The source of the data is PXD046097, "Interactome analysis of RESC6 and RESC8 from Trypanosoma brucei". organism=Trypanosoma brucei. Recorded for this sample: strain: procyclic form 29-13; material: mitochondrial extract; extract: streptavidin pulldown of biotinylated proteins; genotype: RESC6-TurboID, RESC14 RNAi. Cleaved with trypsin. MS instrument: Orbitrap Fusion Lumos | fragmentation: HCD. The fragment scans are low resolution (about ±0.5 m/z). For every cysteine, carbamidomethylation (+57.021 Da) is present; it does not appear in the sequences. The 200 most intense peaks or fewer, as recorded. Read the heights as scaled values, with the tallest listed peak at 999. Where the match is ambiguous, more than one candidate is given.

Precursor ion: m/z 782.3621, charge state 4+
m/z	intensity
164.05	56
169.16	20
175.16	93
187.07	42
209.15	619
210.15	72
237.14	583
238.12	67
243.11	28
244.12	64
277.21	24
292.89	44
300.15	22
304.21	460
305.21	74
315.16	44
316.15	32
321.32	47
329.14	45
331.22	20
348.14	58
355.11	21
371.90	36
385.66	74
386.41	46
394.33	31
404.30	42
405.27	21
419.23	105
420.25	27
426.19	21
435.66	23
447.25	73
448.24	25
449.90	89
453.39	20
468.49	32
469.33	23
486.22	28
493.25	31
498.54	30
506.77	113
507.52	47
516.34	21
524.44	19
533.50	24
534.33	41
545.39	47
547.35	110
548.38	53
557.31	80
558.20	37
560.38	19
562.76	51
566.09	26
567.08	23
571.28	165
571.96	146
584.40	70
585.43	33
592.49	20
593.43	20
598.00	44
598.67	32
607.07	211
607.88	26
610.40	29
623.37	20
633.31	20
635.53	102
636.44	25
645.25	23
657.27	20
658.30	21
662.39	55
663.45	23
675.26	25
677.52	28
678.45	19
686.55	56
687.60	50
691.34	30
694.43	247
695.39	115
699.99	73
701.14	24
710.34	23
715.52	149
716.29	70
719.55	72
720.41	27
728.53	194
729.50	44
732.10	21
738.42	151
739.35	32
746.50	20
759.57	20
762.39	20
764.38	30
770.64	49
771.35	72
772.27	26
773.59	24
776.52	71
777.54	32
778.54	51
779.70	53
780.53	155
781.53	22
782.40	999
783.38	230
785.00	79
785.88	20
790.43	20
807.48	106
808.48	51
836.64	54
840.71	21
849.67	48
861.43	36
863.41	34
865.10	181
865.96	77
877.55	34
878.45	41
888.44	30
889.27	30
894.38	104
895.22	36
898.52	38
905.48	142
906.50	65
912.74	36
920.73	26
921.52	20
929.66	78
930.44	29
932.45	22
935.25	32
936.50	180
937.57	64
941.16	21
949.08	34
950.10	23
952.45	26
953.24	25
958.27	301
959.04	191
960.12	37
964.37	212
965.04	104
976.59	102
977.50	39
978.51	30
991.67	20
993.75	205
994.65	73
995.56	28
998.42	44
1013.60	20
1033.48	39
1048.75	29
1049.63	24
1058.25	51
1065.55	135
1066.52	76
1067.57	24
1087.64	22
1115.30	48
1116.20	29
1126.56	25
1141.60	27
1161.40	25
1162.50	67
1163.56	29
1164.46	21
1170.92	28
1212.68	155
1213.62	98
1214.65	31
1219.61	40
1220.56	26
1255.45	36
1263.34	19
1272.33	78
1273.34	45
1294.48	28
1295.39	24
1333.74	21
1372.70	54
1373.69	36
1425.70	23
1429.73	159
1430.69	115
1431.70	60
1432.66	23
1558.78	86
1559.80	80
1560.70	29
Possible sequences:
#1 HVPLHGEQNEAGEGLEGCFEELFKDER: 99%
Chemical formula: C134H200N38O47S
Explained intensity: 48%
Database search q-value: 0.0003
Protein match: Acetyl-CoA carboxylase, putative (Tb08.10K10.720, Q57YR7)
Residues: 2140-2166
Species: Trypanosoma brucei
Neutral mass: 3125.419 Da
Annotation: 175.16: y1+, 209.15: a2+, 237.14: b2+, 304.21: y2+, 419.23: y3+, 420.25: y3+ isotope, 447.25: b4+, 448.24: b4+ isotope, 449.90: b8++, 506.77: b9++, 547.35: y4+, 548.38: y4+ isotope, 571.28: b10++ or y14-H2O+++, 584.40: b5+, 585.43: b5+ isotope, 607.07: b11++ or y9++, 623.37: b6-H2O+, 635.53: b12++, 694.43: y5+, 695.39: y5+ isotope, 699.99: b13++, 715.52: y11++, 719.55: b14-H2O++, 728.53: b14++, 785.00: b15++, 807.48: y6+, 808.48: y6+ isotope, 836.64: y13++, 865.10: y14++, 894.38: y23+++, 898.52: b8+, 929.66: y15++, 936.50: y7+, 937.57: y7+ isotope, 958.27: y16++ or b18++, 964.37: y25+++, 993.75: y17++, 1058.25: y18++, 1065.55: y8+, 1066.52: y8+ isotope, 1141.60: b10+, 1212.68: y9+ or b11+, 1272.33: y22++, 1372.70: y10+, 1373.69: y10+ isotope, 1429.73: y11+, 1430.69: y11+ isotope, 1558.78: y12+, 1559.80: y12+ isotope